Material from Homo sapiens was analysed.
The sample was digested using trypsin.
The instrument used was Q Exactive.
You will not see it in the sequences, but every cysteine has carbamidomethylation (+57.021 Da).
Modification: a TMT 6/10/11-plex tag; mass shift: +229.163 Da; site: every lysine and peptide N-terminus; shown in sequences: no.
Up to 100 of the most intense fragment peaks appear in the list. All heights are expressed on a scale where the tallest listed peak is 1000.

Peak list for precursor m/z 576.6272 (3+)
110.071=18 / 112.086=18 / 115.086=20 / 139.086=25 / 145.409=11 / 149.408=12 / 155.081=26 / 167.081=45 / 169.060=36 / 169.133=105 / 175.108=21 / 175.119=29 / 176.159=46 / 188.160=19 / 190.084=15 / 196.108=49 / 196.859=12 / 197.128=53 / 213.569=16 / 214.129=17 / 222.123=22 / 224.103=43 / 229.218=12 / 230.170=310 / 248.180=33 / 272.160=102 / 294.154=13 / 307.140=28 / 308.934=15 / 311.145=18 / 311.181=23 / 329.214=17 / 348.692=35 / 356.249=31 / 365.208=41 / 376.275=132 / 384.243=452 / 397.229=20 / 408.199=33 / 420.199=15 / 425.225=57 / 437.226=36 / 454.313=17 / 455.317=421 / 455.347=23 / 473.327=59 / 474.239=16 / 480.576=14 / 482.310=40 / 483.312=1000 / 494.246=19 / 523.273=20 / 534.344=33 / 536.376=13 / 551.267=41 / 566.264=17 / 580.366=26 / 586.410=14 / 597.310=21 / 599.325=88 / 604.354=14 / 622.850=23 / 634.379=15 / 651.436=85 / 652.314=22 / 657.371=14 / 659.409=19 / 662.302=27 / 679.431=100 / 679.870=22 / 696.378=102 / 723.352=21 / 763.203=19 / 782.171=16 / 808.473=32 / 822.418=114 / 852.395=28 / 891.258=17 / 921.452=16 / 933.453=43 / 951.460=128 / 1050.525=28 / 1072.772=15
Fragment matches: 175.11 -> y2 +GV, 272.16 -> y3 +P, 599.33 -> y6 +GRN, 696.38 -> y7 +P, 348.69 -> y7^2, 384.24 -> b2 +PG, 483.31 -> b3 +V, 580.37 -> b4 +P, 679.43 -> b5 +V, 808.47 -> b6 +E, 822.42 -> y9-H3PO4, 951.46 -> y10-H3PO4, 1050.53 -> y11-H3PO4, 622.85 -> b11-H3PO4^2, 679.87 -> b12-H3PO4^2, 356.25 -> a2, 455.32 -> a3, 651.44 -> a5, 155.08 -> int. PG, 169.13 -> int. VP-CO, 197.13 -> int. VP, 214.13 -> int. GR, 311.18 -> int. PGR, 425.23 -> int. PGRN, 112.09 -> R-NH3 immonium, 230.17 -> tag ion
Possible sequences: {"PGVPVEGS[Phospho]PGRNPGV": "very strong"}
Mods: phosphorylation on S8
Formula: C69[13C]4H120N20[15N]O25P
Calculated mass: 1726.8606 Da
Precursor error: -0.5 ppm
Explained intensity: 70%
Cleavages seen: 9 of 14
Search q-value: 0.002
Taxon: Homo sapiens
Observed mass: 1726.860 Da